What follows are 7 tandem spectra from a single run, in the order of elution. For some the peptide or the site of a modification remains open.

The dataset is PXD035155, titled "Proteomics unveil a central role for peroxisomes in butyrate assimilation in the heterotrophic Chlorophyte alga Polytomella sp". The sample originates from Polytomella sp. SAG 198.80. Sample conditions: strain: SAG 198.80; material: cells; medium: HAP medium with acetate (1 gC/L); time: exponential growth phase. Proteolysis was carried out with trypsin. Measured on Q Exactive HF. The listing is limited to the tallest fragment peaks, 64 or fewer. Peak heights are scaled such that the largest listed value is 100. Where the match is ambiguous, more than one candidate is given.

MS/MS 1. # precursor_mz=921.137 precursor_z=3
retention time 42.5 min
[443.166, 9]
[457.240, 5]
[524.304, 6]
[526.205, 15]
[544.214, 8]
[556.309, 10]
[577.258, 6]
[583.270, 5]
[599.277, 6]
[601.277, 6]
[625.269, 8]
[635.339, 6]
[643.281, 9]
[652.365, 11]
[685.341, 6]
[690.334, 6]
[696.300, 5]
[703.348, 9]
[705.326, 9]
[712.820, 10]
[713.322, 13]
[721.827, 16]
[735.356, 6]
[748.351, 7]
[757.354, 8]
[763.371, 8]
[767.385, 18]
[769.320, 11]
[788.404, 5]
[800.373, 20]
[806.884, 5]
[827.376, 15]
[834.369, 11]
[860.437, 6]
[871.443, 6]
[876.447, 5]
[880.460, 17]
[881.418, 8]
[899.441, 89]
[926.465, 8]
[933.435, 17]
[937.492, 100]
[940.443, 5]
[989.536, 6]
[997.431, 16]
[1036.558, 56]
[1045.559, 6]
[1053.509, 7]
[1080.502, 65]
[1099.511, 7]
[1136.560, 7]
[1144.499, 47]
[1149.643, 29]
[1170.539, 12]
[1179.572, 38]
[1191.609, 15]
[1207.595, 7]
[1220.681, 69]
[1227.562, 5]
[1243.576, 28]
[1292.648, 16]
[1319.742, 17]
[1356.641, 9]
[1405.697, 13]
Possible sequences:
- KQEAVEDVPC[+71.0371]GNTVALVGLDQYITK 0.70
Annotated peaks:
[443.166, 9] internal PC[+71.0371]GN
[457.240, 5] b_4
[524.304, 6] y_4
[526.205, 15] none
[544.214, 8] internal PC[+71.0371]GNT
[556.309, 10] b_5
[577.258, 6] b_10-NH3 2+
[583.270, 5] none
[599.277, 6] none
[601.277, 6] none
[625.269, 8] none
[635.339, 6] y_5-NH3
[643.281, 9] internal PC[+71.0371]GNTV
[652.365, 11] y_5
[685.341, 6] b_6
[690.334, 6] none
[696.300, 5] none
[703.348, 9] none
[705.326, 9] none
[712.820, 10] b_13-H2O 2+
[713.322, 13] b_13-NH3 2+
[721.827, 16] b_13 2+
[735.356, 6] none
[748.351, 7] none
[757.354, 8] none
[763.371, 8] none
[767.385, 18] y_6
[769.320, 11] none
[788.404, 5] none
[800.373, 20] b_7
[806.884, 5] b_15 2+
[827.376, 15] none
[834.369, 11] none
[860.437, 6] none
[871.443, 6] a_8
[876.447, 5] none
[880.460, 17] y_7
[881.418, 8] b_8-H2O
[899.441, 89] b_8
[926.465, 8] none
[933.435, 17] none
[937.492, 100] y_8
[940.443, 5] none
[989.536, 6] none
[997.431, 16] none
[1036.558, 56] y_9
[1045.559, 6] none
[1053.509, 7] none
[1080.502, 65] none
[1099.511, 7] none
[1136.560, 7] none
[1144.499, 47] none
[1149.643, 29] y_10
[1170.539, 12] b_10
[1179.572, 38] none
[1191.609, 15] none
[1207.595, 7] none
[1220.681, 69] y_11
[1227.562, 5] b_11
[1243.576, 28] none
[1292.648, 16] none
[1319.742, 17] y_12
[1356.641, 9] none
[1405.697, 13] none

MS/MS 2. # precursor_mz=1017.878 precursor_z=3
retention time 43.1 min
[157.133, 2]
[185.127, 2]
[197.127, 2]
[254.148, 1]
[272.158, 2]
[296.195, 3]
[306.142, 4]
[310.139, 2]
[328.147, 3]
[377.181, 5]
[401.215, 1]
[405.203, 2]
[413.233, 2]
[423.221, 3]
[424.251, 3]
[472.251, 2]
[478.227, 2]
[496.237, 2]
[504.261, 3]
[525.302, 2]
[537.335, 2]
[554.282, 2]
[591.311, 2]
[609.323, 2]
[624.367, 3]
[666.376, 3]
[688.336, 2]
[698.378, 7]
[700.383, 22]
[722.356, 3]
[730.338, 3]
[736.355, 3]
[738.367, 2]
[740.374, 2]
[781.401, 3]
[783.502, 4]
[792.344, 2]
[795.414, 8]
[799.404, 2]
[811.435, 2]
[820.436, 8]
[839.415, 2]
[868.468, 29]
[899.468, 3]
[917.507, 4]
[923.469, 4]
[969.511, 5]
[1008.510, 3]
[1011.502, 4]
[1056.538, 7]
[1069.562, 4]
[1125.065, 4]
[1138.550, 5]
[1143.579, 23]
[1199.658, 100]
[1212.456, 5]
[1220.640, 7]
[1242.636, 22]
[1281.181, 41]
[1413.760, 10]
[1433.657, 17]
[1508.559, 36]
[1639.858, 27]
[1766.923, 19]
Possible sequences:
- AISFAPVVQLEEPKEAVVSSTPAPVVEEK isolated at M+1 0.90
Annotated peaks:
[157.133, 2] a_2
[185.127, 2] b_2
[197.127, 2] none
[254.148, 1] b_3-H2O
[272.158, 2] b_3
[296.195, 3] internal PVV
[306.142, 4] internal SFA
[310.139, 2] none
[328.147, 3] none
[377.181, 5] none
[401.215, 1] b_4-H2O
[405.203, 2] none
[413.233, 2] none
[423.221, 3] none
[424.251, 3] internal PVVQ
[472.251, 2] b_5-H2O
[478.227, 2] none
[496.237, 2] none
[504.261, 3] y_4
[525.302, 2] internal PKEAV
[537.335, 2] internal PVVQL
[554.282, 2] none
[591.311, 2] none
[609.323, 2] none
[624.367, 3] internal PKEAVV
[666.376, 3] internal PVVQLE
[688.336, 2] none
[698.378, 7] y_14-NH3 2+
[700.383, 22] y_6
[722.356, 3] none
[730.338, 3] none
[736.355, 3] none
[738.367, 2] none
[740.374, 2] none
[781.401, 3] none
[783.502, 4] none
[792.344, 2] none
[795.414, 8] none
[799.404, 2] none
[811.435, 2] b_15-NH3 2+
[820.436, 8] none
[839.415, 2] none
[868.468, 29] y_8
[899.468, 3] none
[917.507, 4] none
[923.469, 4] none
[969.511, 5] y_9
[1008.510, 3] none
[1011.502, 4] none
[1056.538, 7] y_10
[1069.562, 4] y_20 2+
[1125.065, 4] y_21-NH3 2+
[1138.550, 5] none
[1143.579, 23] y_11
[1199.658, 100] none
[1212.456, 5] none
[1220.640, 7] none
[1242.636, 22] y_12
[1281.181, 41] y_24 2+
[1413.760, 10] none
[1433.657, 17] none
[1508.559, 36] none
[1639.858, 27] none
[1766.923, 19] y_17

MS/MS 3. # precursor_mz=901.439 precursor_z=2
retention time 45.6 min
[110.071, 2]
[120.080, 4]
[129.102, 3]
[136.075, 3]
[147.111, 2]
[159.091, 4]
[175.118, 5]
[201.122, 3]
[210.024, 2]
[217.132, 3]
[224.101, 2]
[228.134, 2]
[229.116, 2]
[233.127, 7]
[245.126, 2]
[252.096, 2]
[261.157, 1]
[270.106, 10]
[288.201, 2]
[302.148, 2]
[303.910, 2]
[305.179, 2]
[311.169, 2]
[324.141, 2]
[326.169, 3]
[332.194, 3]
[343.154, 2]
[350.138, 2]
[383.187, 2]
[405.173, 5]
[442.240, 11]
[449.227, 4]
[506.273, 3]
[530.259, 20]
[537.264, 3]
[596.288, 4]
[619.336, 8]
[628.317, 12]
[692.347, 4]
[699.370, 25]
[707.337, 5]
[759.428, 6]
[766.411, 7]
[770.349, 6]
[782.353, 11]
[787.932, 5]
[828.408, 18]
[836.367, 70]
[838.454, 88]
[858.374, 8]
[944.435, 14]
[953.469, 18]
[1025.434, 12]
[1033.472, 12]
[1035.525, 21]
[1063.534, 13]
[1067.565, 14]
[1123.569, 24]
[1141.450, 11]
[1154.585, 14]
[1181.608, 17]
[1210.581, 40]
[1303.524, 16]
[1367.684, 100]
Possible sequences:
- DGPYPFGLDPIWHGTK isolated at M+2 0.99
Annotated peaks:
[110.071, 2] immonium H
[120.080, 4] immonium F
[129.102, 3] y_1-H2O
[136.075, 3] immonium Y
[147.111, 2] y_1
[159.091, 4] immonium W
[175.118, 5] none
[201.122, 3] none
[210.024, 2] none
[217.132, 3] none
[224.101, 2] none
[228.134, 2] none
[229.116, 2] none
[233.127, 7] none
[245.126, 2] none
[252.096, 2] b_3-H2O
[261.157, 1] none
[270.106, 10] b_3
[288.201, 2] none
[302.148, 2] internal PFG
[303.910, 2] none
[305.179, 2] y_3
[311.169, 2] none
[324.141, 2] none
[326.169, 3] internal LDP
[332.194, 3] none
[343.154, 2] none
[350.138, 2] none
[383.187, 2] internal GLDP
[405.173, 5] none
[442.240, 11] y_4
[449.227, 4] none
[506.273, 3] none
[530.259, 20] internal PFGLD
[537.264, 3] none
[596.288, 4] none
[619.336, 8] none
[628.317, 12] y_5
[692.347, 4] internal PIWHGT
[699.370, 25] none
[707.337, 5] none
[759.428, 6] none
[766.411, 7] none
[770.349, 6] none
[782.353, 11] none
[787.932, 5] none
[828.408, 18] none
[836.367, 70] none
[838.454, 88] y_7
[858.374, 8] none
[944.435, 14] none
[953.469, 18] y_8
[1025.434, 12] none
[1033.472, 12] none
[1035.525, 21] none
[1063.534, 13] none
[1067.565, 14] none
[1123.569, 24] y_10
[1141.450, 11] none
[1154.585, 14] none
[1181.608, 17] none
[1210.581, 40] none
[1303.524, 16] none
[1367.684, 100] y_12

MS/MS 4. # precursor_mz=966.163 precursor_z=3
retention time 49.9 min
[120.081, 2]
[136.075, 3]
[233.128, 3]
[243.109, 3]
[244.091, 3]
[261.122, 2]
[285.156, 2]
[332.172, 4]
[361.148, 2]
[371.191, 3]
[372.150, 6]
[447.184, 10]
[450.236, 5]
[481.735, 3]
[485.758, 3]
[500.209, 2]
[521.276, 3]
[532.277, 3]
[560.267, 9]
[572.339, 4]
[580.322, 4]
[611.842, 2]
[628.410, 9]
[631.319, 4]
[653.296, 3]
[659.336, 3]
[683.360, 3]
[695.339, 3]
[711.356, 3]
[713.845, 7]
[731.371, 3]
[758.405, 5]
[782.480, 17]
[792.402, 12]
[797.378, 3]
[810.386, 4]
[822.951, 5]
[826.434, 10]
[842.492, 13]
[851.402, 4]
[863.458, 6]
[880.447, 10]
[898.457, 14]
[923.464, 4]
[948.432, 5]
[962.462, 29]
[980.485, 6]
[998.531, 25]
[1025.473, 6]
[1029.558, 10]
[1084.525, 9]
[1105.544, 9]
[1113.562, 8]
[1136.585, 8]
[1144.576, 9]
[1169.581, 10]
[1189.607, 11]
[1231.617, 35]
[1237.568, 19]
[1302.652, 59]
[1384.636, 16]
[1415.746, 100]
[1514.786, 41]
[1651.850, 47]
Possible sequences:
- GANEQGIETPFVHVIASDTNADNLILR isolated at M+2 0.90
Annotated peaks:
[120.081, 2] immonium F
[136.075, 3] none
[233.128, 3] none
[243.109, 3] b_3
[244.091, 3] internal NE
[261.122, 2] none
[285.156, 2] none
[332.172, 4] none
[361.148, 2] none
[371.191, 3] none
[372.150, 6] b_4
[447.184, 10] none
[450.236, 5] none
[481.735, 3] none
[485.758, 3] none
[500.209, 2] b_5
[521.276, 3] none
[532.277, 3] none
[560.267, 9] none
[572.339, 4] none
[580.322, 4] internal PFVHV
[611.842, 2] none
[628.410, 9] y_5
[631.319, 4] none
[653.296, 3] b_7-NH3
[659.336, 3] none
[683.360, 3] none
[695.339, 3] none
[711.356, 3] none
[713.845, 7] none
[731.371, 3] b_14-H2O 2+
[758.405, 5] none
[782.480, 17] none
[792.402, 12] none
[797.378, 3] none
[810.386, 4] none
[822.951, 5] none
[826.434, 10] y_15 2+
[842.492, 13] none
[851.402, 4] none
[863.458, 6] none
[880.447, 10] none
[898.457, 14] none
[923.464, 4] none
[948.432, 5] none
[962.462, 29] none
[980.485, 6] none
[998.531, 25] none
[1025.473, 6] none
[1029.558, 10] y_9
[1084.525, 9] none
[1105.544, 9] none
[1113.562, 8] none
[1136.585, 8] none
[1144.576, 9] y_10
[1169.581, 10] none
[1189.607, 11] y_22-NH3 2+
[1231.617, 35] y_11
[1237.568, 19] none
[1302.652, 59] y_12
[1384.636, 16] none
[1415.746, 100] y_13
[1514.786, 41] y_14
[1651.850, 47] y_15

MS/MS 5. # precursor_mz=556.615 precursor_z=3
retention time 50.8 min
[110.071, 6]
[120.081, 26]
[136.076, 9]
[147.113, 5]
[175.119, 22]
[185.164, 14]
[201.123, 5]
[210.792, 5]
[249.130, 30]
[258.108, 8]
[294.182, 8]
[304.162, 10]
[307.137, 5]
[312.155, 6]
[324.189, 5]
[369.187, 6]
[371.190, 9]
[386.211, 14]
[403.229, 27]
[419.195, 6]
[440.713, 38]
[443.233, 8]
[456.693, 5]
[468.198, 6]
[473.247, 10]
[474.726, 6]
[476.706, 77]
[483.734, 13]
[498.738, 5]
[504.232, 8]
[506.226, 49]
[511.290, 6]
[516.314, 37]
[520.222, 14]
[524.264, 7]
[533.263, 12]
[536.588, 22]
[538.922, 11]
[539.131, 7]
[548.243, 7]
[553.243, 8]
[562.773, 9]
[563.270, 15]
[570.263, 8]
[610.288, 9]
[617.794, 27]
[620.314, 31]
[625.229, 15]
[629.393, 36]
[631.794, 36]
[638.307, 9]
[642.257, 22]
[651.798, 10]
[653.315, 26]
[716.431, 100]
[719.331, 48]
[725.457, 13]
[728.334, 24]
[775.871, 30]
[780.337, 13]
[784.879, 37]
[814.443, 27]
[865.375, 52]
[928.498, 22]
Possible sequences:
- VLNFEVPDSLLVER, carrying a potassium ion in place of a proton (+37.956 Da) at an undetermined site 0.90
Annotated peaks:
[110.071, 6] none
[120.081, 26] immonium F
[136.076, 9] none
[147.113, 5] none
[175.119, 22] y_1
[185.164, 14] a_2
[201.123, 5] none
[210.792, 5] none
[249.130, 30] none
[258.108, 8] none
[294.182, 8] none
[304.162, 10] y_2
[307.137, 5] none
[312.155, 6] none
[324.189, 5] none
[369.187, 6] none
[371.190, 9] none
[386.211, 14] none
[403.229, 27] y_3
[419.195, 6] none
[440.713, 38] none
[443.233, 8] none
[456.693, 5] none
[468.198, 6] none
[473.247, 10] none
[474.726, 6] y_8-H2O 2+
[476.706, 77] none
[483.734, 13] y_8 2+
[498.738, 5] none
[504.232, 8] none
[506.226, 49] none
[511.290, 6] none
[516.314, 37] y_4
[520.222, 14] none
[524.264, 7] y_9-H2O 2+
[533.263, 12] y_9 2+
[536.588, 22] none
[538.922, 11] none
[539.131, 7] none
[548.243, 7] none
[553.243, 8] none
[562.773, 9] none
[563.270, 15] none
[570.263, 8] none
[610.288, 9] none
[617.794, 27] none
[620.314, 31] none
[625.229, 15] none
[629.393, 36] y_5
[631.794, 36] none
[638.307, 9] none
[642.257, 22] none
[651.798, 10] none
[653.315, 26] none
[716.431, 100] y_6
[719.331, 48] y_12-H2O 2+
[725.457, 13] none
[728.334, 24] y_12 2+
[775.871, 30] y_13-H2O 2+
[780.337, 13] none
[784.879, 37] y_13 2+
[814.443, 27] none
[865.375, 52] none
[928.498, 22] none

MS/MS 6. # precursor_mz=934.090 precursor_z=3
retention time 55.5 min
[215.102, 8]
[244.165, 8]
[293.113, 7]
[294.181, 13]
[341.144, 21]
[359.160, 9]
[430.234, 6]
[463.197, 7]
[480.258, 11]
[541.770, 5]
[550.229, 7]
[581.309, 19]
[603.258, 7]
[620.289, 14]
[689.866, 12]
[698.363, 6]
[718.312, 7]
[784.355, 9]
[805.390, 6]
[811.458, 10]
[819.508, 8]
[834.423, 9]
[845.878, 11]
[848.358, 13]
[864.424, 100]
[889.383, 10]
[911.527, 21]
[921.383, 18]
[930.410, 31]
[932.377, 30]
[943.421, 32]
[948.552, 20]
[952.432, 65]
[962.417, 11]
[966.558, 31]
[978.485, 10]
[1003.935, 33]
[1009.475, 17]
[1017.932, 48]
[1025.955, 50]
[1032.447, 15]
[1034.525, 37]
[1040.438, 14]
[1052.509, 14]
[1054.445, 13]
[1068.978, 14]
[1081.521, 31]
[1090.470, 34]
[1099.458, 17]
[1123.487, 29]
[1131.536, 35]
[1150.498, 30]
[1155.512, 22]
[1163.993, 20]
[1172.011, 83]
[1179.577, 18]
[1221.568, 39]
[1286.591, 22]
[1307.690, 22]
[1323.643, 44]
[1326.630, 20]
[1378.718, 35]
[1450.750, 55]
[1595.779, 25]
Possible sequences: no peptide assigned

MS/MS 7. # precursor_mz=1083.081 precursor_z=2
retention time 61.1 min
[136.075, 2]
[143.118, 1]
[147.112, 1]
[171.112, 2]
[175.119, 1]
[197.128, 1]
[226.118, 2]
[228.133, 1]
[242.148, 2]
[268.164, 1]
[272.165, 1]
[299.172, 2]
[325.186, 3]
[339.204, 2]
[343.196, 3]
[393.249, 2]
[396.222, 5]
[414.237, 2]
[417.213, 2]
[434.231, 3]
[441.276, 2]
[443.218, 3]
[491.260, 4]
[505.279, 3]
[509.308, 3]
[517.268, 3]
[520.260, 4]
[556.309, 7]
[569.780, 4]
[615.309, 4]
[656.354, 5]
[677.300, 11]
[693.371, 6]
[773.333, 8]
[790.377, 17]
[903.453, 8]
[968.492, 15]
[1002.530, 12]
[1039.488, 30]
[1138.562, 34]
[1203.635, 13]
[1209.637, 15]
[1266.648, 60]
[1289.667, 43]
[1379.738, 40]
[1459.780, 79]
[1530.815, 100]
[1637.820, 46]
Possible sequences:
- AVATALEELGQLGFAHYFVK isolated at M+1 0.99
Annotated peaks:
[136.075, 2] immonium Y
[143.118, 1] a_2
[147.112, 1] y_1
[171.112, 2] b_2
[175.119, 1] none
[197.128, 1] none
[226.118, 2] none
[228.133, 1] none
[242.148, 2] b_3
[268.164, 1] none
[272.165, 1] none
[299.172, 2] internal LGQ
[325.186, 3] b_4-H2O
[339.204, 2] none
[343.196, 3] b_4
[393.249, 2] y_3
[396.222, 5] b_5-H2O
[414.237, 2] b_5
[417.213, 2] none
[434.231, 3] none
[441.276, 2] none
[443.218, 3] none
[491.260, 4] none
[505.279, 3] none
[509.308, 3] b_6-H2O
[517.268, 3] none
[520.260, 4] none
[556.309, 7] y_4
[569.780, 4] none
[615.309, 4] none
[656.354, 5] b_7
[677.300, 11] none
[693.371, 6] y_5
[773.333, 8] none
[790.377, 17] none
[903.453, 8] none
[968.492, 15] y_8
[1002.530, 12] none
[1039.488, 30] none
[1138.562, 34] none
[1203.635, 13] none
[1209.637, 15] y_10
[1266.648, 60] y_11
[1289.667, 43] none
[1379.738, 40] y_12
[1459.780, 79] none
[1530.815, 100] none
[1637.820, 46] y_14